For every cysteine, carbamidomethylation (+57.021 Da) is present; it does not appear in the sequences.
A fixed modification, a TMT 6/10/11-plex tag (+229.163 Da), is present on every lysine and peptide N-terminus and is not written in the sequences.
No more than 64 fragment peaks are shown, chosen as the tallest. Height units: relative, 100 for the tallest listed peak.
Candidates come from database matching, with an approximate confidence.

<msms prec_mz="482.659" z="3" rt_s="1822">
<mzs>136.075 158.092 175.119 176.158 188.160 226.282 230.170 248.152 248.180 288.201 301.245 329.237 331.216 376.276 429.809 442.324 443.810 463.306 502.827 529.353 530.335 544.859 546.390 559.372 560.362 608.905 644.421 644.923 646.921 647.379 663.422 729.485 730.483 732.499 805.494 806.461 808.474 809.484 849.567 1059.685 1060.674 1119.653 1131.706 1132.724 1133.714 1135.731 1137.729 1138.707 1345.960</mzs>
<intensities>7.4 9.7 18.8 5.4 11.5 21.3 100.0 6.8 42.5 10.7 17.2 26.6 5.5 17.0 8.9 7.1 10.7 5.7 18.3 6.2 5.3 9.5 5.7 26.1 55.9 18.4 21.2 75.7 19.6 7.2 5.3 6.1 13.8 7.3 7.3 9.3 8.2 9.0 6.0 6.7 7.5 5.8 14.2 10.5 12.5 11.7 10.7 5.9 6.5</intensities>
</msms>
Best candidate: VISKPSK (about even, 50%) or VLSKPSK (about even, 50%)
The I/L forms fit the peaks equally well.
Precursor neutral mass: 1444.955 Da
Ions assigned under the best match:
- 230.17: cleaved tag
- 301.25: a1
- 329.24: b1
- 376.28: y1
- 442.32: b2
- 443.81: b4^2
- 463.31: y2
- 502.83: y5^2
- 529.35: b3
- 559.37: y6^2
- 560.36: y3

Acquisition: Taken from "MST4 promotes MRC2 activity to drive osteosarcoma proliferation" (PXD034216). The sample material stems from Homo sapiens. Sample conditions: strain: SaOS-2; material: osteosarcoma cells; tmt mix: MST4 overexpression and empty vector control, three replicates each. Peptides were produced with trypsin as the protease. Spectra from Orbitrap Fusion, fragmentation method HCD.